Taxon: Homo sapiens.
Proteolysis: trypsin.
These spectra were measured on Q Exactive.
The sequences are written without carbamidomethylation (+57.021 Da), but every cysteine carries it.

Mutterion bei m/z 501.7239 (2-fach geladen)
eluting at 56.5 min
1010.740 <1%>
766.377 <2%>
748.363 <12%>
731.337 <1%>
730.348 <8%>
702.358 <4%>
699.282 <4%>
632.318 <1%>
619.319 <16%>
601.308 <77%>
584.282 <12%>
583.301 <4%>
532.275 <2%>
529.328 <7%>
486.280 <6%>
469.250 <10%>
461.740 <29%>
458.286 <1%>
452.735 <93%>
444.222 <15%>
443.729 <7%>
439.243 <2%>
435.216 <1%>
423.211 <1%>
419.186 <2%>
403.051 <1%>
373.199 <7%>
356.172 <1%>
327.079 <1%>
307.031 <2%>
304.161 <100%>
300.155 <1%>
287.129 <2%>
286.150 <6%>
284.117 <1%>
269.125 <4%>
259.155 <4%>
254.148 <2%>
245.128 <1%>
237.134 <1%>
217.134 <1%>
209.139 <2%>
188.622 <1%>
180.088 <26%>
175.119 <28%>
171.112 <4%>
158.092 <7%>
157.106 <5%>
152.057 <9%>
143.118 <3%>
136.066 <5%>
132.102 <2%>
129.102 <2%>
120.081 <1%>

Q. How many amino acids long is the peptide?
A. Peptide length = 7 residues.

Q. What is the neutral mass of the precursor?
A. (m/z − 1.00728) × 2 = 1001.433 Da.

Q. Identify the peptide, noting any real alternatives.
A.
- RFS[+79.9663]LDER - secure, 99%

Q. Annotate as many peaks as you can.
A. y2 = 304.161, parent-H3PO4++ = 452.735, b5-H3PO4 = 601.308, y1 = 175.119, y6-H3PO4 = 748.363, b6-H3PO4 = 730.348, b3-H3PO4 = 373.199, y1-NH3 = 158.092, b4-H3PO4 = 486.280, y2-H2O = 286.150, y1-H2O = 157.106, b5 = 699.282, y4 = 532.275, y3 = 419.186, b4-NH3++ = 284.117, immonium F = 120.081